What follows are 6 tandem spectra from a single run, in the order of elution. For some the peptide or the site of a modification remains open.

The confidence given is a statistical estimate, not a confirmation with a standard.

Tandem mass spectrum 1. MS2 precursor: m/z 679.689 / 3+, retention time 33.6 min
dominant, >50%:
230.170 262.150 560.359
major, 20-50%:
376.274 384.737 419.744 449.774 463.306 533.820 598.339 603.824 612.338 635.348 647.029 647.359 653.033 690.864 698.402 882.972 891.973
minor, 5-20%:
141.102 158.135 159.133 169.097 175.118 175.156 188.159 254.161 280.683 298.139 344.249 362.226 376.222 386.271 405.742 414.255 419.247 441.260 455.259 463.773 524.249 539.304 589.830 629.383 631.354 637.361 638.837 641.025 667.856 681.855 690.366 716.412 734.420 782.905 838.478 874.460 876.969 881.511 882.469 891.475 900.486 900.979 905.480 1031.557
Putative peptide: [TMT6plex]-RRPESAPAESS[Phospho]PSK[TMT6plex]
Confidence: 0.95
PTMs: a TMT 6/10/11-plex tag on the N-terminus, phosphorylation on S11 and a TMT 6/10/11-plex tag on K14
Molecular formula: C77[13C]8H144N23[15N]2O30P
Calculated mass: 2036.0458 Da
Intensity explained: 46%
Backbone bonds with an ion: 7 of 13
Species: Homo sapiens
Measured neutral mass: 2036.045 Da
Annotation:
  376.27 y_1
  463.31 y_2
  560.36 y_3
  280.68 y_3^2
  386.27 b_1
  384.74 b_4^2
  463.77 b_6^2
  612.34 b_9^2
  629.38 y_4-H3PO4
  716.41 y_5-H3PO4
  376.22 b_4-NH3^2
  838.48 b_5-NH3
  419.25 b_5-H2O^2
  419.74 b_5-NH3^2
  455.26 b_6-NH3^2
  539.30 b_8-NH3^2
  603.82 b_9-NH3^2
  690.37 b_11-H3PO4^2
  647.03 precursor-H3PO4^3
  298.14 internal-PAE
  230.17 intact tag
  647.36 precursor-H3PO4^3 M+1
  690.86 b_11-H3PO4^2 M+1

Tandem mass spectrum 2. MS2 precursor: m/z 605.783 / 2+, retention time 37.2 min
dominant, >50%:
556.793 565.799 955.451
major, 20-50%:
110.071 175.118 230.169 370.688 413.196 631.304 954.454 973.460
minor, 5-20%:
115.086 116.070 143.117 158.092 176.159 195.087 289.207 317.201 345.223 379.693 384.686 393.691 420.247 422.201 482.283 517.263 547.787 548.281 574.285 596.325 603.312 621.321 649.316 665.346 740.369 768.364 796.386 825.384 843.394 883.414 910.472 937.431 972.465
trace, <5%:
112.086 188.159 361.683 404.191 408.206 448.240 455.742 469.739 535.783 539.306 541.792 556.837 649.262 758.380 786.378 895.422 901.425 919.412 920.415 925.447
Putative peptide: [TMT6plex]-SMS[Phospho]GGHGLR
Confidence: 0.99
PTMs: a TMT 6/10/11-plex tag on the N-terminus and phosphorylation on S3
Molecular formula: C43[13C]4H81N15[15N]O17PS
Calculated mass: 1209.5528 Da
Intensity explained: 49%
Backbone bonds with an ion: 7 of 8
Species: Homo sapiens
Measured neutral mass: 1209.551 Da
Annotation:
  175.12 y_1
  345.22 y_3
  482.28 y_4
  539.31 y_5
  596.33 y_6
  317.20 b_1
  448.24 b_2
  158.09 y_1-NH3
  665.35 y_7-H3PO4
  796.39 y_8-H3PO4
  517.26 b_3-H3PO4
  574.29 b_4-H3PO4
  631.30 b_5-H3PO4
  768.36 b_6-H3PO4
  384.69 b_6-H3PO4^2
  825.38 b_7-H3PO4
  413.20 b_7-H3PO4^2
  469.74 b_8-H3PO4^2
  289.21 a_1
  420.25 a_2
  556.79 precursor-H3PO4^2
  195.09 internal-GH
  110.07 H immonium
  112.09 R-NH3 immonium
  230.17 intact tag

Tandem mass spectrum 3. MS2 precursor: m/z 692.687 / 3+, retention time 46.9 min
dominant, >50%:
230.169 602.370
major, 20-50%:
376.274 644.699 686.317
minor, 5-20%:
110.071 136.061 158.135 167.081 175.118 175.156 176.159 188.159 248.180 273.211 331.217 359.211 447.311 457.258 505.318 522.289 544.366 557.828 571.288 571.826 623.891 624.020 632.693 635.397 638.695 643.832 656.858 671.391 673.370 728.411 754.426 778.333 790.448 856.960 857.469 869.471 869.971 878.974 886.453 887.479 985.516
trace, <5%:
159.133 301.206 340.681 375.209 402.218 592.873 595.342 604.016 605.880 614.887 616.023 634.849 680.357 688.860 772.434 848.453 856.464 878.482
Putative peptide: [TMT6plex]-EM[Oxidation]EDK[TMT6plex]VTS[Phospho]PEK[TMT6plex]
Confidence: 0.90
Lower-ranked matches: [TMT6plex]-EM[Oxidation]EDK[TMT6plex]VT[Phospho]SPEK[TMT6plex] (prob. 0.05)
The doubt is over which residue is modified.
PTMs: a TMT 6/10/11-plex tag on the N-terminus, oxidation on M2, a TMT 6/10/11-plex tag on K5, phosphorylation on S8 and a TMT 6/10/11-plex tag on K11
Molecular formula: C77[13C]12H150N16[15N]3O32PS
Calculated mass: 2075.0466 Da
Intensity explained: 42%
Backbone bonds with an ion: 4 of 10
Species: Homo sapiens
Measured neutral mass: 2075.039 Da
Annotation, assuming the first:
  376.27 y_1
  505.32 y_2
  602.37 y_3
  359.21 b_1
  671.39 y_4-H3PO4
  772.43 y_5-H3PO4
  614.89 y_7-H3PO4^2
  571.29 b_3-CH4SO
  686.32 b_4-CH4SO
  688.86 b_8-H3PO4^2
  331.22 a_1
  230.17 intact tag

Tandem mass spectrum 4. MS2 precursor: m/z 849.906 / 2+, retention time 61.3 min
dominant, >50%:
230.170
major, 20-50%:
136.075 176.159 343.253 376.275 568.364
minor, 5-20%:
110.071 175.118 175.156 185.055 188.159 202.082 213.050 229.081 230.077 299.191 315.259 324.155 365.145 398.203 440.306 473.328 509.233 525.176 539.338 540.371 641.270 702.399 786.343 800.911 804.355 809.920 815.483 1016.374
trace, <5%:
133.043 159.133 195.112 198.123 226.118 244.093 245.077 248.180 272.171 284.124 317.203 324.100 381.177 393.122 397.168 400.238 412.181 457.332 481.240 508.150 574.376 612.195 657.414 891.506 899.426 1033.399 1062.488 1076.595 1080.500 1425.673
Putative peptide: [TMT6plex]-S[Phospho]ENEDIYYK[TMT6plex]
Confidence: 0.95
PTMs: a TMT 6/10/11-plex tag on the N-terminus, phosphorylation on S1 and a TMT 6/10/11-plex tag on K9
Molecular formula: C67[13C]8H114N13[15N]2O27P
Calculated mass: 1697.7955 Da
Intensity explained: 35%
Backbone bonds with an ion: 5 of 8
Species: Homo sapiens
Measured neutral mass: 1697.797 Da
Annotation:
  376.28 y_1
  539.34 y_2
  702.40 y_3
  815.48 y_4
  397.17 b_1
  786.34 b_5-H3PO4
  899.43 b_6-H3PO4
  1062.49 b_7-H3PO4
  800.91 precursor-H3PO4^2
  136.08 Y immonium
  230.17 intact tag

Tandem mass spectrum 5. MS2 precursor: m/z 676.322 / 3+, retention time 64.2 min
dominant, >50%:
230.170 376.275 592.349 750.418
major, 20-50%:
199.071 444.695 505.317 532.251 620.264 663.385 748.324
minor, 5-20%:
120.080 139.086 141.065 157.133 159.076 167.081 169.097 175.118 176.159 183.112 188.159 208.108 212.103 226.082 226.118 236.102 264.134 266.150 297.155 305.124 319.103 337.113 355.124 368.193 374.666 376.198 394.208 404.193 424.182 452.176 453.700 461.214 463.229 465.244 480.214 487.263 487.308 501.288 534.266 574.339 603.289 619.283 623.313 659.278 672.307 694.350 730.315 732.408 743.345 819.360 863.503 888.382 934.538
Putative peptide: [Acetyl]-SSSS[Phospho]PPAGAASAAISASEK[TMT6plex]
Confidence: 0.55
Lower-ranked matches: [Acetyl]-SS[Phospho]SSPPAGAASAAISASEK[TMT6plex] (prob. 0.10); [Acetyl]-SSSSPPAGAAS[Phospho]AAISASEK[TMT6plex] (prob. 0.10); [Acetyl]-SSS[Phospho]SPPAGAASAAISASEK[TMT6plex] (prob. 0.05); anything else (prob. 0.20)
The doubt is over which residue is modified.
Species: Homo sapiens
Measured neutral mass: 2025.944 Da
Annotation, assuming the first:
  376.28 y_1
  505.32 y_2
  592.35 y_3
  663.39 y_4
  750.42 y_5
  863.50 y_6
  934.54 y_7
  487.31 y_2-H2O
  574.34 y_3-H2O
  732.41 y_5-H2O
  199.07 b_2-H2O
  141.07 internal-AS-H2O
  159.08 internal-AS
  169.10 internal-PA
  226.12 internal-PAG
  266.15 internal-PPA
  297.16 internal-PAGA
  368.19 internal-PAGAA
  394.21 internal-PPAGA
  465.24 internal-PPAGAA
  230.17 intact tag

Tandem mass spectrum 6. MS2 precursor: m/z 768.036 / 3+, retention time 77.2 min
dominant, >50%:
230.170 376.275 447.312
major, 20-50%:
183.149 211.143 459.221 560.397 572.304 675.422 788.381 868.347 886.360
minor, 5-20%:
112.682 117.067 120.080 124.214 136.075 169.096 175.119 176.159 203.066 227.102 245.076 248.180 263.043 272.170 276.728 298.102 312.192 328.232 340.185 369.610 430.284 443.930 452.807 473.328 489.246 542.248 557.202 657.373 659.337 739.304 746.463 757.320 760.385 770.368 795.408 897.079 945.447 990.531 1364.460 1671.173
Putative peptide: [TMT6plex]-C[Carbamidomethyl]S[Phospho]LSEPLESDEADLAK[TMT6plex]
Confidence: 0.99
PTMs: a TMT 6/10/11-plex tag on the N-terminus, carbamidomethylation on C1, phosphorylation on S2 and a TMT 6/10/11-plex tag on K16
Molecular formula: C88[13C]8H159N20[15N]2O38PS
Calculated mass: 2301.0853 Da
Intensity explained: 74%
Backbone bonds with an ion: 9 of 15
Species: Homo sapiens
Measured neutral mass: 2301.086 Da
Annotation:
  376.28 y_1
  447.31 y_2
  560.40 y_3
  675.42 y_4
  746.46 y_5
  990.53 y_7
  557.20 b_2
  757.32 b_4
  886.36 b_5
  430.28 y_2-NH3
  459.22 b_2-H3PO4
  572.30 b_3-H3PO4
  659.34 b_4-H3PO4
  739.30 b_4-H2O
  788.38 b_5-H3PO4
  868.35 b_5-H2O
  183.15 internal-PL-CO
  203.07 internal-SD
  211.14 internal-PL
  227.10 internal-EP
  245.08 internal-DE
  340.19 internal-EPL
  542.25 internal-PLESD
  230.17 intact tag

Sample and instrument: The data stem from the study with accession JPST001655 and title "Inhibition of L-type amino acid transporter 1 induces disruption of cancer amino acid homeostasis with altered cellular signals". The biological material was derived from Homo sapiens. Protein cleavage by trypsin. The instrument in this experiment was Q Exactive.